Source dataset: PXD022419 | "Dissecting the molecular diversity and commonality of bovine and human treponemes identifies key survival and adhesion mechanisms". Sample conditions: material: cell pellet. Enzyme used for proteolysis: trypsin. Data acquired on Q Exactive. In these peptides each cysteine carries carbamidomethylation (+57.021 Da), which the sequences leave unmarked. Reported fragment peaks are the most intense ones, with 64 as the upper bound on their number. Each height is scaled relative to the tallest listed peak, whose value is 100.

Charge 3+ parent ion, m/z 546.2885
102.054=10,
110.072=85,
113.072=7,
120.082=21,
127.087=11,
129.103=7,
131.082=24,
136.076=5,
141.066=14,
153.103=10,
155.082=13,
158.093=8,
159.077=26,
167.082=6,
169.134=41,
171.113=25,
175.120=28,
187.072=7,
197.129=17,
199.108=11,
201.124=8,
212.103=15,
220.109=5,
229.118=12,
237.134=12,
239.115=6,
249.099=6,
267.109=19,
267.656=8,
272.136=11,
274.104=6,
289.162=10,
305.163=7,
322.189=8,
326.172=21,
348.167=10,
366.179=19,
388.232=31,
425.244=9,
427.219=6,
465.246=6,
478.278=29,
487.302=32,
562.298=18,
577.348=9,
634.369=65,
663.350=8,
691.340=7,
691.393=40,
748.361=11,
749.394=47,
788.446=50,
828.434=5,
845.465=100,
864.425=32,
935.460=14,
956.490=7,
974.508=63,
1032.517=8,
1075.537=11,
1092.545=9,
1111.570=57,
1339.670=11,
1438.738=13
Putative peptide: TPVEVHEGPGFVVNR (prob. 99%)
PTMs: none | Calculated mass: 1635.8369 Da | Precursor error: +4.1 ppm | Protein match: 3-hydroxybutyryl-CoA dehydrogenase (HMPREF9195_00258, A0AA87TFI9) | Residues: 172-186 | Measured neutral mass: 1635.844 Da
Peaks accounted for: y8 845.465; H immonium 110.072; y5 634.369; y9 974.508; y10 1111.570; y7 788.446; internal PV-28 169.134; y6 691.393; y4 487.302; y3 388.232; y1 175.120; internal EG-28 159.077; a2 171.113; internal PVE 326.172; F immonium 120.082; internal EVH 366.179; internal HE 267.109; internal PVEVH 562.298; internal PV 197.129; internal GPG 212.103; y13 1438.738; internal GP 155.082; internal VH 237.134; internal VE 229.118; internal GP-28 127.087; y12 1339.670; b2 199.108; y2-17 272.136; y2 289.162; E immonium 102.054; internal EVH-18 348.167; internal PVEV 425.244; y1-17 158.093; internal VE-28 201.124; b6 663.350; y9-18 956.490; internal PVEVHE 691.340; internal EG 187.072; internal VEVH 465.246; b4 427.219; internal HE-18 249.099; internal HE-28 239.115; y8-17 828.434